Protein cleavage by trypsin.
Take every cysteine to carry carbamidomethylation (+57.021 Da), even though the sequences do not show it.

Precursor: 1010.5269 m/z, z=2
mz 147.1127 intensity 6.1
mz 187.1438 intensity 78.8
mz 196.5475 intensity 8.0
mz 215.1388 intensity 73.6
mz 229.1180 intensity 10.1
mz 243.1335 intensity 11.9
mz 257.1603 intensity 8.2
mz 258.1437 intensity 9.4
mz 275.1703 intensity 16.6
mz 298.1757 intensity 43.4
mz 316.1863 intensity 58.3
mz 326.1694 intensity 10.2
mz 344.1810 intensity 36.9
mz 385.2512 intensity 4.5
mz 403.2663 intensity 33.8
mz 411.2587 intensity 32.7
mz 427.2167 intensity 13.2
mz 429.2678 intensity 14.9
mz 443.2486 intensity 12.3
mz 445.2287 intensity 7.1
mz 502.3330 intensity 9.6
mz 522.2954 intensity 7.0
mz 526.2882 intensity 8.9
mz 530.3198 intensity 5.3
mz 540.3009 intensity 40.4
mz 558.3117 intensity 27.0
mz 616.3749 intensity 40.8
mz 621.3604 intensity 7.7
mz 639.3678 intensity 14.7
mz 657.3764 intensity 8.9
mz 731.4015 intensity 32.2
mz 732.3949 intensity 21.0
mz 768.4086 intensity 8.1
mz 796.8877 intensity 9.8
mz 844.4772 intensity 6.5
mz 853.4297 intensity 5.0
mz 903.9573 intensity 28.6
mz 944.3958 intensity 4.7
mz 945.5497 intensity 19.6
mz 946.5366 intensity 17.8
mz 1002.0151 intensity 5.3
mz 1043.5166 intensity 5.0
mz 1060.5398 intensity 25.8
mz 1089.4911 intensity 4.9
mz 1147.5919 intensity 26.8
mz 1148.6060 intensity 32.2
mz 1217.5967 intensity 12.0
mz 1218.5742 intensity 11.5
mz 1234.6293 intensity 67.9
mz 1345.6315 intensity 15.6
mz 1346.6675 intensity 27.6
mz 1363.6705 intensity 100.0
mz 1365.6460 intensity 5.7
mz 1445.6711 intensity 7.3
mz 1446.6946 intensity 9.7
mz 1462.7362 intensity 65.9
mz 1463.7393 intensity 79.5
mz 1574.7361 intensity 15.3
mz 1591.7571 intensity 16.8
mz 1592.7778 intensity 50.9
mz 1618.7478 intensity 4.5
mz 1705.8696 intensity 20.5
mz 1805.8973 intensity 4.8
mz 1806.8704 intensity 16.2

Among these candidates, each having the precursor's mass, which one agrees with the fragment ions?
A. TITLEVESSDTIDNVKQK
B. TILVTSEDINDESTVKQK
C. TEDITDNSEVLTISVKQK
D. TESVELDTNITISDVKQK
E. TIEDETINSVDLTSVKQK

A, i.e. TITLEVESSDTIDNVKQK. Ion matches (b and y): 18 for A, 6 for B, 5 for C, 4 for D and 7 for E.

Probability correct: 99%
Peak annotations: y1+ = 147.1127; y2+ = 275.1703; y3+ = 403.2663; y4+ = 502.3330; y5+ = 616.3749; y6+ = 731.4015; y7+ = 844.4772; y10+ = 1147.5919; y11+ = 1234.6293; y12+ = 1363.6705; y13+ = 1462.7362; y14+ = 1591.7571; y16+ = 1805.8973; b2+ = 215.1388; b3+ = 316.1863; b4+ = 429.2678; b5+ = 558.3117; b6+ = 657.3764; y2-H2O+ = 257.1603; y2-NH3+ = 258.1437; y11-NH3+ = 1217.5967; y14-NH3+ = 1574.7361; b3-H2O+ = 298.1757; b4-H2O+ = 411.2587; b5-H2O+ = 540.3009; b6-H2O+ = 639.3678; b7-H2O+ = 768.4086; a2+ = 187.1438; a5+ = 530.3198; prec-NH3++ = 1002.0151; internal EV = 229.1180; internal LE = 243.1335; internal TLE-H2O = 326.1694; internal TLE = 344.1810; internal TLEV = 443.2486; y13+ isotope = 1463.7393